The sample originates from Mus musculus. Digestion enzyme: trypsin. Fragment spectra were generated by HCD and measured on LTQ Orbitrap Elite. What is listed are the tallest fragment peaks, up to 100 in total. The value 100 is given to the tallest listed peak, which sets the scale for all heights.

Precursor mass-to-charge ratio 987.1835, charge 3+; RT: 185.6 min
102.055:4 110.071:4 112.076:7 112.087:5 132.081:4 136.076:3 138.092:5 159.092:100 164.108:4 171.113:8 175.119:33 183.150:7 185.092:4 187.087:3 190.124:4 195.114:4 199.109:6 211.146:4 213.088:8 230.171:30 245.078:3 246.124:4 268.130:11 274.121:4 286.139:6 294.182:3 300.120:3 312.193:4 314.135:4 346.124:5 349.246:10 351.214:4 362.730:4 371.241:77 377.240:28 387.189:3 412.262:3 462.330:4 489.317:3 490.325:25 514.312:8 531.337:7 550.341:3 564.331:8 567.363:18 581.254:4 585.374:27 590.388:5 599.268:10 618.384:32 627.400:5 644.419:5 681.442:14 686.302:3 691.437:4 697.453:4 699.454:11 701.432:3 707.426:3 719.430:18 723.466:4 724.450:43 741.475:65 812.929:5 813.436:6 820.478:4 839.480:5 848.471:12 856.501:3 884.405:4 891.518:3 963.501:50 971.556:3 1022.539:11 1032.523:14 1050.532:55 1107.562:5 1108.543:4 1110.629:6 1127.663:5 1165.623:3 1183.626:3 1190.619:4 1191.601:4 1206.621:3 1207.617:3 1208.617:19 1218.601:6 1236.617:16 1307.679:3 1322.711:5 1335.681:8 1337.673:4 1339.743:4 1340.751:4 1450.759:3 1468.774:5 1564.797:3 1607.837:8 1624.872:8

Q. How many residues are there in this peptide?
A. Residues: 24.

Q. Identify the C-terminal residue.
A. R (arginine).

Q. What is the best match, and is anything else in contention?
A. (+229.16)-FLQTEDSWVPTSPDTGLDPLTVRR (99%)

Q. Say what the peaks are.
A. 175.119 y1, 531.337 y4, 644.419 y5, 741.475 y6, 371.241 y6++, 856.501 y7, 1127.663 y10, 564.331 y10++, 1339.743 y12, 1624.872 y15, 377.240 b1, 490.325 b2, 618.384 b3, 719.430 b4, 848.471 b5, 963.501 b6, 1050.532 b7, 1236.617 b8, 1335.681 b9, 514.312 y4-NH3, 627.400 y5-NH3, 723.466 y6-H2O, 724.450 y6-NH3, 362.730 y6-NH3++, 839.480 y7-NH3, 1110.629 y10-NH3, 1322.711 y12-NH3, 1607.837 y15-NH3, 1032.523 b7-H2O, 1218.601 b8-H2O, 349.246 a1, 462.330 a2, 590.388 a3, 691.437 a4, 820.478 a5, 1022.539 a7, 1208.617 a8, 1307.679 a9, 171.113 int(GL), 183.150 int(PL-CO), 185.092 int(SP), 199.109 int(PT), 211.146 int(PL), 213.088 int(PD), 245.078 int(ED), 246.124 int(SW-CO), 268.130 int(PTS-H2O), 274.121 int(SW), 286.139 int(PTS), 294.182 int(PLT-H2O), 300.120 int(SPD), 312.193 int(PLT), 314.135 int(PDT), 346.124 int(TED), 387.189 int(DTGL), 567.363 int(PLTVR), 599.268 int(PTSPDT), 102.055 immonium E, 112.087 immonium R-NH3, 159.092 immonium W, 230.171 cleaved tag, 1340.751 y12 M+1